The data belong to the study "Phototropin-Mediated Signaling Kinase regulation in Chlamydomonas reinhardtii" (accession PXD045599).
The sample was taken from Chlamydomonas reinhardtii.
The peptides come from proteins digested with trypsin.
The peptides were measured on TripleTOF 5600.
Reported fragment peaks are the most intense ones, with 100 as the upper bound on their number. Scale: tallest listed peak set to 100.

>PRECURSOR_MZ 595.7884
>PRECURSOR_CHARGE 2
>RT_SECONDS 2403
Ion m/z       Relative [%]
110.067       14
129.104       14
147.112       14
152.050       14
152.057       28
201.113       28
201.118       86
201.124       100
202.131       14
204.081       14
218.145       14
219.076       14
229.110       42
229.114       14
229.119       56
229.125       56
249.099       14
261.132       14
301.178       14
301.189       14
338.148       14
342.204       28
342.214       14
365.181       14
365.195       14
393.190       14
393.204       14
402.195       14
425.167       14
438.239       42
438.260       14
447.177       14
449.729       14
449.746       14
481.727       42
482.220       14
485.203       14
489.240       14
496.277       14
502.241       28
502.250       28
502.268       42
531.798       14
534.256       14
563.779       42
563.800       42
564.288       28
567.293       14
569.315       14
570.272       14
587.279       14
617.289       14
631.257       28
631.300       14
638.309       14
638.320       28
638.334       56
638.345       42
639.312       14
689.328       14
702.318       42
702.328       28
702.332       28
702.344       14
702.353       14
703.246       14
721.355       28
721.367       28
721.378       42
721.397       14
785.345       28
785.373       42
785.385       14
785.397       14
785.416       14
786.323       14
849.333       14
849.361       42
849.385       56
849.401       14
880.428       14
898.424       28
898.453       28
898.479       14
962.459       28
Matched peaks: y1 +K (147.11), y3 +M(ox)A (365.18), y4 +H (502.24), y6 +AE (702.33), y7 +M(ox) (849.36), y8 +I (962.46), y8^2 (481.73), b2 +DI (229.12), b3 +I (342.20), b4 +M(ox) (489.24), b6 +AE (689.33), y1-H2O (129.10), y3-CH4SO (301.19), y5-CH4SO (567.29), y8-CH4SO (898.45), y8-CH4SO^2 (449.73), b5-CH4SO (496.28), a2 (201.12), p-CH4SO^2 (563.78), p-NH3^2 (587.28), AEH internal (338.15)
Proposed sequence: DIIM(ox)AEHM(ox)AK
Confidence: 0.99
Calculated monoisotopic mass: 1189.5471 Da
Error: +12.7 ppm
Explained intensity: 28%
Backbone bonds with an ion: 6 of 9
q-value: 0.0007
Species: Chlamydomonas reinhardtii
Neutral mass: 1189.562 Da